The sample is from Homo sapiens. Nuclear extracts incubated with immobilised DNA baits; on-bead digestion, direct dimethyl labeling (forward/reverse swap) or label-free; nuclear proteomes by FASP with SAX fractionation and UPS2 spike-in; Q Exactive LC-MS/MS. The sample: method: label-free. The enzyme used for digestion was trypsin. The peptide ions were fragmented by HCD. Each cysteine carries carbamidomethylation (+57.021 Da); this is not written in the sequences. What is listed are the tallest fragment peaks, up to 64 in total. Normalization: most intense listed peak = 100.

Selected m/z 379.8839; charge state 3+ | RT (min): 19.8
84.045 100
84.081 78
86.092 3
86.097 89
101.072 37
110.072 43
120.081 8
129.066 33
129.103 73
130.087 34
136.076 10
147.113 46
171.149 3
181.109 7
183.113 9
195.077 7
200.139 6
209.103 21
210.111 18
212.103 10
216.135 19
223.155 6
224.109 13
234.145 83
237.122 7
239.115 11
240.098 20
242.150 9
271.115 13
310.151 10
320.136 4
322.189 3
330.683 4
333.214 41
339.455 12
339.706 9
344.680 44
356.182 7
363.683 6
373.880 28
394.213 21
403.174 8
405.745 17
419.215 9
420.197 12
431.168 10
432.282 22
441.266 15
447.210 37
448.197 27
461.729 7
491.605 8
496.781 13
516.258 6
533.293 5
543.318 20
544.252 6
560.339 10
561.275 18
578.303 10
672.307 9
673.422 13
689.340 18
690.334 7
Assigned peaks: 84.045 -> immonium Q-NH3, 84.081 -> immonium K-NH3, 86.097 -> immonium L/I, 101.072 -> a1, 110.072 -> immonium H, 129.103 -> y1-H2O, 130.087 -> y1-NH3, 147.113 -> y1, 181.109 -> internal-AH-CO, 209.103 -> internal-AH, 216.135 -> y2-H2O, 224.109 -> b4-H2O^2+, 234.145 -> y2, 239.115 -> b2-H2O, 240.098 -> b2-NH3, 242.150 -> internal-IQ, 310.151 -> b3-H2O, 322.189 -> internal-AHI, 333.214 -> y3, 344.680 -> b6-H2O^2+, 373.880 -> p-H2O^3+, 394.213 -> b7-H2O^2+, 405.745 -> y7^2+, 432.282 -> y4, 441.266 -> y8^2+, 447.210 -> b4-H2O, 448.197 -> b4-NH3, 496.781 -> y9-NH3^2+, 543.318 -> y5-NH3, 560.339 -> y5, 561.275 -> b5-NH3, 578.303 -> b5, 673.422 -> y6, 689.340 -> b6-NH3
Rank 1: QQAHIQVVSK (prob. 99%)
Mods: none
Formula: C49H84N16O15
Matched intensity: 80%
Cleavages seen: 8 of 9
Protein match: DNA-directed RNA polymerase III subunit RPC1 (POLR3A, O14802)
Residues: 30-39